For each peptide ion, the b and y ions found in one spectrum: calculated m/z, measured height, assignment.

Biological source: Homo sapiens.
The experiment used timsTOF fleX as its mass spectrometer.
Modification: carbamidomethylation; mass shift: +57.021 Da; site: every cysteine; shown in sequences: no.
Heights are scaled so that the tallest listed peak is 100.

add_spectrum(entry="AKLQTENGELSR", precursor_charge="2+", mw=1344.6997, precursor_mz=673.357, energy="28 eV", mz=[675.342, 905.432, 971.479, 1033.491, 1146.575, 1171.595], abundance=[60, 49, 51, 100, 44, 7], ion=["y6", "y8", "b9", "y9", "y10", "b11"])

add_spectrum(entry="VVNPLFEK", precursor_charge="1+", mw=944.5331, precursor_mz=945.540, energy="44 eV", mz=[423.224, 523.324, 633.361, 670.392, 747.404, 799.435, 846.472], abundance=[57, 100, 90, 40, 50, 50, 70], ion=["y3", "b5", "y5", "b6", "y6", "b7", "y7"])

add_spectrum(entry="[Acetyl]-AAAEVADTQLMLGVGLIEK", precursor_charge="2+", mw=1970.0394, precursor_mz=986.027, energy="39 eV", mz=[385.172, 484.240, 555.277, 658.413, 715.435, 828.519, 899.411, 1416.777, 1487.814], abundance=[100, 18, 50, 49, 32, 10, 40, 11, 35], ion=["b4", "b5", "b6", "y6", "y7", "y8", "b9", "y13", "y14"])

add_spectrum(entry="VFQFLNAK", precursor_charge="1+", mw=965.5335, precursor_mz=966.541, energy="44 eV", mz=[218.150, 332.193, 375.203, 445.277, 522.271, 592.345, 635.355, 720.404, 749.398, 820.435], abundance=[76, 38, 59, 51, 62, 100, 45, 42, 32, 29], ion=["y2", "y3", "b3", "y4", "b4", "y5", "b5", "y6", "b6", "b7"])

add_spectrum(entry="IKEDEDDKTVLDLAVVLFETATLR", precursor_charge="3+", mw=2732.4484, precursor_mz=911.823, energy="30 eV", mz=[288.203, 389.251, 460.288, 561.336, 690.378, 793.401, 837.446, 842.936, 892.470, 949.012, 950.531, 1022.546, 1049.599, 1087.067, 1137.591, 1148.667, 1173.110, 1219.704, 1280.176], abundance=[75, 100, 73, 64, 66, 71, 83, 85, 60, 76, 20, 25, 11, 57, 52, 13, 87, 53, 33], ion=["y2", "y3", "y4", "y5", "y6", "b14^2+", "y7", "b15^2+", "b16^2+", "b17^2+", "y8", "b18^2+", "y9", "b19^2+", "b20^2+", "y10", "b21^2+", "y11", "b23^2+"])

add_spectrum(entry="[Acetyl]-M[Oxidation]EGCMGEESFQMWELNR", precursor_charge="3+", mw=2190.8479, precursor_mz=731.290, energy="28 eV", mz=[289.162, 359.188, 376.117, 402.246, 488.737, 531.289, 536.148, 562.271, 605.787, 667.188, 717.368, 828.861, 848.408, 853.253, 937.387, 976.467, 982.295, 1001.908, 1069.327, 1123.535, 1210.567], abundance=[45, 52, 52, 19, 47, 29, 26, 42, 61, 27, 25, 51, 100, 40, 34, 30, 32, 39, 5, 6, 27], ion=["y2", "y5^2+", "b3", "y3", "y7^2+", "y4", "b4", "y8^2+", "y9^2+", "b5", "y5", "y13^2+", "y6", "b7", "y15^2+", "y7", "b8", "y16^2+", "b9", "y8", "y9"])

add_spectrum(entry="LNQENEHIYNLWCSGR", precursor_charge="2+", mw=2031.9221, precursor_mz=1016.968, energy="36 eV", mz=[665.282, 892.409, 978.464, 1055.473, 1305.616], abundance=[30, 100, 62, 39, 41], ion=["y5", "y7", "b8", "y8", "y10"])

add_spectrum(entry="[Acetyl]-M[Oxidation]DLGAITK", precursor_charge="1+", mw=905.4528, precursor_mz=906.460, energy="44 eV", mz=[305.080, 546.223, 602.387, 659.307, 760.355], abundance=[100, 66, 44, 67, 13], ion=["b2", "b5", "y6", "b6", "b7"])

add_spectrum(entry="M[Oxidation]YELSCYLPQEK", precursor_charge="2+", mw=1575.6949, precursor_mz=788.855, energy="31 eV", mz=[311.106, 404.214, 440.149, 501.267, 553.233, 614.351, 640.265, 777.414, 800.295, 937.445, 963.359, 1024.477, 1076.443, 1137.561, 1173.495, 1266.604, 1301.554], abundance=[48, 41, 35, 100, 35, 31, 28, 46, 6, 20, 31, 30, 15, 6, 22, 29, 21], ion=["b2", "y3", "b3", "y4", "b4", "y5", "b5", "y6", "b6", "y7", "b7", "y8", "b8", "y9", "b9", "y10", "b10"])

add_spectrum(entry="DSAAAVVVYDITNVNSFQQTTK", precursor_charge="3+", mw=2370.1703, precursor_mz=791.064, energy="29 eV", mz=[345.140, 416.178, 477.267, 515.246, 605.325, 614.314, 713.383, 752.394, 829.905, 876.446, 879.439, 928.973, 953.469, 978.507, 1052.537, 1085.063, 1104.557, 1267.628], abundance=[51, 62, 47, 87, 83, 67, 73, 27, 100, 37, 62, 48, 38, 44, 40, 56, 35, 42], ion=["b4", "b5", "y4", "b6", "y5", "b7", "b8", "y6", "y14^2+", "b9", "y15^2+", "y16^2+", "y8", "y17^2+", "y9", "y20^2+", "b11", "y11"])

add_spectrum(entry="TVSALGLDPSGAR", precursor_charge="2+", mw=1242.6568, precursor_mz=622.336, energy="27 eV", mz=[359.193, 472.277, 487.262, 529.298, 602.289, 642.382, 715.373, 772.395, 885.479, 956.516, 998.515, 1043.548, 1069.552, 1142.616], abundance=[23, 20, 55, 48, 13, 31, 39, 100, 17, 22, 28, 36, 18, 12], ion=["b4", "b5", "y5", "b6", "y6", "b7", "y7", "y8", "y9", "y10", "b11", "y11", "b12", "y12"])